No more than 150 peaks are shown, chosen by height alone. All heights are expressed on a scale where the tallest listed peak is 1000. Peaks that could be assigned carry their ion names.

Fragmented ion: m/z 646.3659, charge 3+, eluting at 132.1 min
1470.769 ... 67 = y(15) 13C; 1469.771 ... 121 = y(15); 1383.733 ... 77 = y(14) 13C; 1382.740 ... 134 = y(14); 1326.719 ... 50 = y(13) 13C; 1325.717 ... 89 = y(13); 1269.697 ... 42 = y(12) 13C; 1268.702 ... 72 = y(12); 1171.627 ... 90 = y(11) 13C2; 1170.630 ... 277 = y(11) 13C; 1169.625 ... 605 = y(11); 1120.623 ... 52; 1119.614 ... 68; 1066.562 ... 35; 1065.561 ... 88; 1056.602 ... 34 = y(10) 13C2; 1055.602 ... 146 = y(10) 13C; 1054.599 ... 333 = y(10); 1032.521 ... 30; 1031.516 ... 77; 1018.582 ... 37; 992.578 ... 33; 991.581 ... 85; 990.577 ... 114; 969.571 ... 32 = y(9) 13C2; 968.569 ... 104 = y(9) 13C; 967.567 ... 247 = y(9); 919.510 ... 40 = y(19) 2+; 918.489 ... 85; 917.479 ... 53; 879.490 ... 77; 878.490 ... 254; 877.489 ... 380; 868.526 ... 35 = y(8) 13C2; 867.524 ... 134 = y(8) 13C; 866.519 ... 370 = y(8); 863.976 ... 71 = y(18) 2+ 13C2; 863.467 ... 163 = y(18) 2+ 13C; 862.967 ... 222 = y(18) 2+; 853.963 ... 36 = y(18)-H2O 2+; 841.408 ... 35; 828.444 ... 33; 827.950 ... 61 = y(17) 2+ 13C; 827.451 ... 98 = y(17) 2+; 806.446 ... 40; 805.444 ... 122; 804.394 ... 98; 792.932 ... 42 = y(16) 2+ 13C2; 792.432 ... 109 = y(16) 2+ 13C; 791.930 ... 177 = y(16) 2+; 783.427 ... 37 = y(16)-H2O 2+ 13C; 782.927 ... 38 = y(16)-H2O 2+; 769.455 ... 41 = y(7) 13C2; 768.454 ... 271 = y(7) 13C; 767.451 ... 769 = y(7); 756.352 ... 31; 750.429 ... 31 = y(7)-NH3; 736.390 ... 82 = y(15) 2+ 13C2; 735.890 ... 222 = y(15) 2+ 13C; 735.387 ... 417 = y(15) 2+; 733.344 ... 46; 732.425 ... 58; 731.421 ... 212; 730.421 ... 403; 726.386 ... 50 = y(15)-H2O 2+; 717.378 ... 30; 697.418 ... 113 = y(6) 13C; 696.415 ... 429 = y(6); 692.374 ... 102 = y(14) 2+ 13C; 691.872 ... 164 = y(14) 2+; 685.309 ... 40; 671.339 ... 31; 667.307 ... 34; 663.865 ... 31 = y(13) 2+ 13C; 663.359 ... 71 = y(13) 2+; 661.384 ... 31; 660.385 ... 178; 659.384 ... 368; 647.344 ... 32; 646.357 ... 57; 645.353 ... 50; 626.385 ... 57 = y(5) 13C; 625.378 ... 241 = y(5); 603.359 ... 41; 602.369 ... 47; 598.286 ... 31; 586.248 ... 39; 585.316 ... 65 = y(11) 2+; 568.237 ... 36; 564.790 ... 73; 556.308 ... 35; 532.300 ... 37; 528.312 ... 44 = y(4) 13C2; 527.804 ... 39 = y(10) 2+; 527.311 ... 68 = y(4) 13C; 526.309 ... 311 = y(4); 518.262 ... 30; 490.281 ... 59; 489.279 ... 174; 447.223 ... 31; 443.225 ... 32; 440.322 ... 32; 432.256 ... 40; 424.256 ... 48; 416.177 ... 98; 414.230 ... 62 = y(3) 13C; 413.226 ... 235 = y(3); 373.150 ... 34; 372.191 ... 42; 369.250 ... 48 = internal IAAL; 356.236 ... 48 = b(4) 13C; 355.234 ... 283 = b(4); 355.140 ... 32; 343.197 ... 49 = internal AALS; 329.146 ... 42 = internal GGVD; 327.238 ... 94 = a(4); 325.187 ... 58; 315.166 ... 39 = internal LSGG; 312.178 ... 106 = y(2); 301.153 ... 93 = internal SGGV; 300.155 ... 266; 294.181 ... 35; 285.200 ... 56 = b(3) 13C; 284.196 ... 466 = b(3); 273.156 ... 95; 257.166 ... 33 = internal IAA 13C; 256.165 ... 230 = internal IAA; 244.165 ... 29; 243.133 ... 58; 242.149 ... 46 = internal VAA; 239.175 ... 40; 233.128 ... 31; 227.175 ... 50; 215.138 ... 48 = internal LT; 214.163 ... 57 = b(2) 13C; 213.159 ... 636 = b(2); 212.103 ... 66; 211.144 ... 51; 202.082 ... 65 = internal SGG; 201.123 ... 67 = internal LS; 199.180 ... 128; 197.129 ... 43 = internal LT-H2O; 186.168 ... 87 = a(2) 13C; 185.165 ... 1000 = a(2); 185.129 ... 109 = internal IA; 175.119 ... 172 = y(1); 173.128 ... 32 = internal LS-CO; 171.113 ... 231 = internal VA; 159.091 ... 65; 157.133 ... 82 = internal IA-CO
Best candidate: VIAALSGGVDSTVAAVLTHR
Chance of being right: 0.99
PTMs: none
Calculated mass: 1936.0742 Da
Error: +0.9 ppm
Intensity explained: 70%
Bonds covered: 19 of 19
Organism: Aquifex aeolicus
Measured neutral mass: 1936.076 Da
Order not shown by the fragments: none

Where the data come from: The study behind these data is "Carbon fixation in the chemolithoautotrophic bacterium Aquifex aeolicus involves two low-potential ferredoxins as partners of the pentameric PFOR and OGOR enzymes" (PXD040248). Source organism: Aquifex aeolicus. Sample details: strain: VF5; material: cells; medium: SME mineral medium with thiosulfate under H2/CO2; time: late exponential phase; extract: total protein extract (5% SDS), S-Trap digestion. Proteolysis was carried out with trypsin. The spectra come from Q Exactive, and fragmentation was by HCD.